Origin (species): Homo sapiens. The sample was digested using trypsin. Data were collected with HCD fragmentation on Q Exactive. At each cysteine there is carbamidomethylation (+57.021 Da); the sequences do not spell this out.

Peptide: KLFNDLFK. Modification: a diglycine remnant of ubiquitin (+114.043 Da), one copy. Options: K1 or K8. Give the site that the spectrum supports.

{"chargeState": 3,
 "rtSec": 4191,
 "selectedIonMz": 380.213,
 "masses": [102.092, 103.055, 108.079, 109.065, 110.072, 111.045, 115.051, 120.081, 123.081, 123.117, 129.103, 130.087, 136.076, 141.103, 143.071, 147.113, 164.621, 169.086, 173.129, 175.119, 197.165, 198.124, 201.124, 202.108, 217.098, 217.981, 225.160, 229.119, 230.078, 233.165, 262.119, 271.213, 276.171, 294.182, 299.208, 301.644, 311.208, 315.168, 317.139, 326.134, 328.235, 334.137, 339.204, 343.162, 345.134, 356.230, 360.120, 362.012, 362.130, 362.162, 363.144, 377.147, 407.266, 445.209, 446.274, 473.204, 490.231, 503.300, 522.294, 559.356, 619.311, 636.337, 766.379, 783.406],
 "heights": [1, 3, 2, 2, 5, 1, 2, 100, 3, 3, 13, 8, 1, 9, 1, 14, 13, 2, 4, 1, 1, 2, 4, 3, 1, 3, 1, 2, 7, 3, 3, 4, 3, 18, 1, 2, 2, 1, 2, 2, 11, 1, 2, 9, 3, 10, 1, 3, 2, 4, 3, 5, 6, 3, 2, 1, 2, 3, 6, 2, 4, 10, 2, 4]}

The site is K1: K[GG]LFNDLFK. y(1) at 147.113, y(2) at 294.182 and b(2) at 356.230 will fit K1 but will not fit K8.

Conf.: 99%
Fragment ions:
y(1): 147.113
y(2): 294.182
y(3): 407.266
y(4): 522.294
y(5): 636.337
y(6): 783.406
b(2): 356.230
b(3): 503.300
y(1)-H2O: 129.103
y(1)-NH3: 130.087
y(2)-H2O: 276.171
y(5)-NH3: 619.311
y(6)-NH3: 766.379
b(2)-NH3: 339.204
a(2): 328.235
int(DL-CO): 201.124
int(DL): 229.119
int(ND): 230.078
int(FN): 262.119
int(NDL): 343.162
int(FND): 377.147
int(LFND): 490.231
Imm-F: 120.081